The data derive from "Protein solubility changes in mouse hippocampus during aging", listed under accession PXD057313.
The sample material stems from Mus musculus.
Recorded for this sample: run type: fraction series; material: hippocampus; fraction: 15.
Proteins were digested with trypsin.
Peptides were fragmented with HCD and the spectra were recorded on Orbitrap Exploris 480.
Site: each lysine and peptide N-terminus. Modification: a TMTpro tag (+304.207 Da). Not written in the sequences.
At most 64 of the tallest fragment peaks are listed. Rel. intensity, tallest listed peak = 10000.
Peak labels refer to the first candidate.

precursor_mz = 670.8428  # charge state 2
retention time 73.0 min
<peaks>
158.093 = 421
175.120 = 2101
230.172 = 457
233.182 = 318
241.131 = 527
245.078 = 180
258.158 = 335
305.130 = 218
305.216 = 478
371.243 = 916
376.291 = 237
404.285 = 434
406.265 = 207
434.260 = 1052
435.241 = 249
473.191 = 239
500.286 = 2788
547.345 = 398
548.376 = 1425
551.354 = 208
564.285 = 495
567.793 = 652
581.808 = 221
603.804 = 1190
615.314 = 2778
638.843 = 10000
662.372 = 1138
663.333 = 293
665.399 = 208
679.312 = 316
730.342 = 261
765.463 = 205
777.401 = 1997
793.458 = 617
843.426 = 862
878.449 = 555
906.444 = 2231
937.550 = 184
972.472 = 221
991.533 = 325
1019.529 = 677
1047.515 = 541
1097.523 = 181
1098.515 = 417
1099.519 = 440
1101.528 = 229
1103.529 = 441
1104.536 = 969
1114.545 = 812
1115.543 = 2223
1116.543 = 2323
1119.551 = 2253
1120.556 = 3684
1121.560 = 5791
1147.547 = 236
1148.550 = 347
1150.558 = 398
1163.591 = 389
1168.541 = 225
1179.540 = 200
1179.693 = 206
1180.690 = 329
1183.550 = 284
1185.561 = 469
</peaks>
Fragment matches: 175.12 (y1 +R); 435.24 (y3 +LM[+15.9949]); 564.29 (y4 +E); 679.31 (y5 +D); 434.26 (b1 +E); 547.35 (b2 +L); 662.37 (b3 +D); 777.40 (b4 +D); 906.44 (b5 +E); 1019.53 (b6 +L); 158.09 (y1-NH3); 258.16 (y2-CH4SO); 305.13 (y2-NH3); 371.24 (y3-CH4SO); 500.29 (y4-CH4SO); 615.31 (y5-CH4SO); 730.34 (y6-CH4SO); 843.43 (y7-CH4SO); 1148.55 (b7-H2O); 406.27 (a1); 878.45 (a5); 991.53 (a6); 638.84 (prec-CH4SO++); 305.22 (whole tag)
Hits:
1. ELDDELM[+15.9949]R (confidence 0.99)
Modified residues: oxidation on M7
Elemental formula: C49[13C]7H94N12[15N]2O21S
Calculated mass: 1339.6614 Da
Matched intensity: 50%
Bonds covered: 7 of 7
Protein: Ketimine reductase mu-crystallin (Crym, O54983)
Residues: 234-241
Residues the ladder does not order: none